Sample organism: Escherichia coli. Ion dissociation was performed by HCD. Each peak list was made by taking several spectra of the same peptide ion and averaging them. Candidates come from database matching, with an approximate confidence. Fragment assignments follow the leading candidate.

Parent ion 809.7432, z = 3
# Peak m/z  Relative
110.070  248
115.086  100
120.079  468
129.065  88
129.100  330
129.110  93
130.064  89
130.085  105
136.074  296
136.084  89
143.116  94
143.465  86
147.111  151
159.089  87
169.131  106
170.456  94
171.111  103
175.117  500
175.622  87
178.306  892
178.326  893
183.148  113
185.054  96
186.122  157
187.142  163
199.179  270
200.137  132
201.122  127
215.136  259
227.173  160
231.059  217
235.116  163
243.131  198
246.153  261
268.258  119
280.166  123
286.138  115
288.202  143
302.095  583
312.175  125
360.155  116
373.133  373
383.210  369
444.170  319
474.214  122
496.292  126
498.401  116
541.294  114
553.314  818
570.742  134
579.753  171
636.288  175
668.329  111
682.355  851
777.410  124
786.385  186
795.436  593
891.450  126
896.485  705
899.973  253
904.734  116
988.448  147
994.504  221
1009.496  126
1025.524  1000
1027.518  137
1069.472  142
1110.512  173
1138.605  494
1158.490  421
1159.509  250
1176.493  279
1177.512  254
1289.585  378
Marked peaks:
| m/z | ion |
|---|---|
| 175.12 | y1 +R |
| 312.18 | y2 +H |
| 383.21 | y3 +A |
| 496.29 | y4 +L |
| 553.31 | y5 +G |
| 682.36 | y6 +E |
| 795.44 | y7 +L |
| 896.49 | y8 +T |
| 1025.52 | y9 +E |
| 1138.61 | y10 +L |
| 899.97 | y16++ |
| 231.06 | b2 +DD |
| 302.10 | b3 +A |
| 373.13 | b4 +A |
| 444.17 | b5 +A |
| 1176.49 | b12 |
| 1289.59 | b13 +L |
| 891.45 | y16-NH3++ |
| 1158.49 | b12-H2O |
| 579.75 | b12-H2O++ |
| 636.29 | b13-H2O++ |
| 129.07 | AG internal |
| 143.12 | GL-CO internal |
| 171.11 | GL internal |
| 186.12 | GK internal |
| 187.14 | TL-CO internal |
| 199.18 | LL-CO internal |
| 201.12 | SL internal |
| 215.14 | TL internal |
| 227.17 | LL internal |
| 243.13 | LE internal |
| 360.16 | PFD internal |
| 110.07 | immonium H |
| 120.08 | immonium F |
| 129.11 | immonium R |
| 1159.51 | b12-H2O iso1 |
| 1177.51 | b12 iso1 |
Candidates: {"DDAAAGKPFDTSLLETLEGLAHR": 0.99}
Mods: none
Molecular formula: C105H167N29O37
Theoretical neutral mass: 2426.2078 Da
Organism: Escherichia coli
Stretches of unproven order: G6-K7, P8-S12